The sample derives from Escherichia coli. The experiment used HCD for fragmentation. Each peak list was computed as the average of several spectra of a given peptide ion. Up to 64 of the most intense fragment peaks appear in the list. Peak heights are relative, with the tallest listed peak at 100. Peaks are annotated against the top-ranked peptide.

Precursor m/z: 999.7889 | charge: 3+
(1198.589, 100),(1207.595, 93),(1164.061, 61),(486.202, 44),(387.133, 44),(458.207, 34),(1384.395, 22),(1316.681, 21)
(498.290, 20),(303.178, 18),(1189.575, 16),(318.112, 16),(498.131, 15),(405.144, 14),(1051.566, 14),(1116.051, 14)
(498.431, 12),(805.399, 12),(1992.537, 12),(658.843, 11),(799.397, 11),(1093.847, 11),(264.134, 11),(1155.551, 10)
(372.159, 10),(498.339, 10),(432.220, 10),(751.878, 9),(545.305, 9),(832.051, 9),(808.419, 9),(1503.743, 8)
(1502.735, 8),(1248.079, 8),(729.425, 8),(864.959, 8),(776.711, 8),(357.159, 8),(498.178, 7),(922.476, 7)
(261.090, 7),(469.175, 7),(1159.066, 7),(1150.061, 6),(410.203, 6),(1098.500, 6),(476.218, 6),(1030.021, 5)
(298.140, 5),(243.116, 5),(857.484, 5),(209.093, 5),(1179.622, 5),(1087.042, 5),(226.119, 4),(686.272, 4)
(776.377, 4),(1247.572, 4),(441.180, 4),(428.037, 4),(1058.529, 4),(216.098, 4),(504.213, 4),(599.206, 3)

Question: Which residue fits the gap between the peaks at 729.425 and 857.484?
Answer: The separation is 128.059, consistent with glutamine (Q) at residue mass 128.059.

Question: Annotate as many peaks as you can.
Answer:
216.098,SQ internal
261.090,ME internal
303.178,y2
318.112,b3
387.133,b4-H2O
405.144,b4
432.220,y3
476.218,a5
486.202,b5-H2O
504.213,b5
545.305,y4
658.843,y11++
729.425,y6
751.878,y13++
808.419,y14++
857.484,y7
864.959,y15++
922.476,y16++
1030.021,y18++
1051.566,y9
1058.529,y19++
1087.042,y20++
1150.061,y22-H3PO4++
1179.622,y10
1198.589,y23-H3PO4++
1247.572,y23++
1248.079,y23++ isotope
1316.681,y11
1502.735,y13
1503.743,y13 isotope

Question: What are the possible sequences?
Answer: GMESVPS[+79.9663]GGGSQDIIADHQGHQAIIEQR, 0.95

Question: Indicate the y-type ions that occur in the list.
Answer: y2, y3, y4, y6, y7, y9, y10, y11, y13, y14, y15, y16, y18, y19, y20 and y23.

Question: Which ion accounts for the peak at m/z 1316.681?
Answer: The ion y11 gives the peak at m/z 1316.681; it corresponds to the last 11 residues (HQGHQAIIEQR), charge 1+.